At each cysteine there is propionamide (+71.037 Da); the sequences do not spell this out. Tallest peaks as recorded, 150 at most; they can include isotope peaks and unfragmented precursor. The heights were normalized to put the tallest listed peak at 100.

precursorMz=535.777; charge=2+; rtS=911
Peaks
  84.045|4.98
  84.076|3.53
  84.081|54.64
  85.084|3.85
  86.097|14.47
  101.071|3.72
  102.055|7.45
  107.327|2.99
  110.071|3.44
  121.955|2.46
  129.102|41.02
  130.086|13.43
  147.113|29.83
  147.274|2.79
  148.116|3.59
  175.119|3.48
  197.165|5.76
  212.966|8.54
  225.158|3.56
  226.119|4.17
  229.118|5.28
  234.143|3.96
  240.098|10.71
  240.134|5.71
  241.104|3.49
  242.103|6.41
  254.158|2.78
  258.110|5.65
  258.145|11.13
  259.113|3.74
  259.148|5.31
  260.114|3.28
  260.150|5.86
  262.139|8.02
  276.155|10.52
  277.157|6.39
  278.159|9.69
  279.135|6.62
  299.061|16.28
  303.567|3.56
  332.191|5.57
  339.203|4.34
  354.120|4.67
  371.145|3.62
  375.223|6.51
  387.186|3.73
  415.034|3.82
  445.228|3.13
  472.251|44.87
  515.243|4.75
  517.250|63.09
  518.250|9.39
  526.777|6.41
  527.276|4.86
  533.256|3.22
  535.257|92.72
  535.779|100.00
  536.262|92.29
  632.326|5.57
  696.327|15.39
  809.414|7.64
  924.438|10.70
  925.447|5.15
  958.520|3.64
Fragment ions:
precursor++	535.779
K-NH3 immonium	84.081
y1-H2O	129.102
y1	147.113
b6	696.327
L/I immonium	86.097
y1-NH3	130.086
b8	924.438
y2	262.139
b7	809.414
E immonium	102.055
y3	375.223
b8 isotope	925.447
E-H2O immonium	84.045
K-NH3 immonium isotope	85.084
y1 isotope	148.116
b2	254.158
Putative peptide: RPSPEELDK (95%)
Modifications: none | Chemical formula: C45H75N13O17 | Backbone bonds with an ion: 4 of 8 | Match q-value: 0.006 | From protein: UBA domain containing 1 (UBAC1, A0AAA9S2J4) | Location: 327-335 | Residues the ladder does not order: R1-P2, S3-E6

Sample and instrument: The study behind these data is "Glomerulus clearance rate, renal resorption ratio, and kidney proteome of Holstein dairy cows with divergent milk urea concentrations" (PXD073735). Source species: Bos taurus. Conditions of this sample: strain: German Holstein; material: kidney cortex and medulla; medium: total mixed ration, 15% crude protein. Cleaved with trypsin. Analysis was carried out on Q Exactive HF.